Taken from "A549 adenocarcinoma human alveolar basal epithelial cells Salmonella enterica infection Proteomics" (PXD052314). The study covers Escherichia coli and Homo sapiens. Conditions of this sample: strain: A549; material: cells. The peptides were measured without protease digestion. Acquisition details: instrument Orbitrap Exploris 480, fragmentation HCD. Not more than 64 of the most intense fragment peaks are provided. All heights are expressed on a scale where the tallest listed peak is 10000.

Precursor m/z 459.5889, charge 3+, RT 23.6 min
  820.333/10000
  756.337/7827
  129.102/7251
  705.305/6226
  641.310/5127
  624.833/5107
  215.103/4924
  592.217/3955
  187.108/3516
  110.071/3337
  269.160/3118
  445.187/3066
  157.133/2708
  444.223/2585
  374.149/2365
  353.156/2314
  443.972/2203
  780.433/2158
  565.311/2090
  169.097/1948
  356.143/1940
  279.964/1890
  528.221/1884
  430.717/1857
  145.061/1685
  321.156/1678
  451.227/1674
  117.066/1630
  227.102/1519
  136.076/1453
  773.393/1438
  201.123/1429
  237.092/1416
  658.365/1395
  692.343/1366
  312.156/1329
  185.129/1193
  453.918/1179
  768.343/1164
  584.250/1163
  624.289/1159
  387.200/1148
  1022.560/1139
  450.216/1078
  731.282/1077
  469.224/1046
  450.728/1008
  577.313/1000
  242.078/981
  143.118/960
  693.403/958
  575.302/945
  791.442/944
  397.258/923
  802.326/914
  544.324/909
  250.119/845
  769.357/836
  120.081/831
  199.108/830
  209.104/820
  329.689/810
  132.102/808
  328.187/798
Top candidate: KPEELSKYRQV 0.90
Backbone bonds with an ion: 5 of 10
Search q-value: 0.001
From protein: Pre-mRNA-processing factor 19 (PRPF19, Q9UMS4)
Protein positions: 200-210
Protein's organism: Homo sapiens
Precursor neutral mass: 1375.745 Da
Residues whose order the peaks leave open: P2-E3, E4-L5, Y8-V11
Explained peaks: 565.311 -> y4 | 693.403 -> y5 +K | 780.433 -> y6 +S | 1022.560 -> y8 +EL | 624.833 -> y10++ +PE | 169.097 -> b3-H2O++ | 453.918 -> prec-NH3+++ | 136.076 -> immonium Y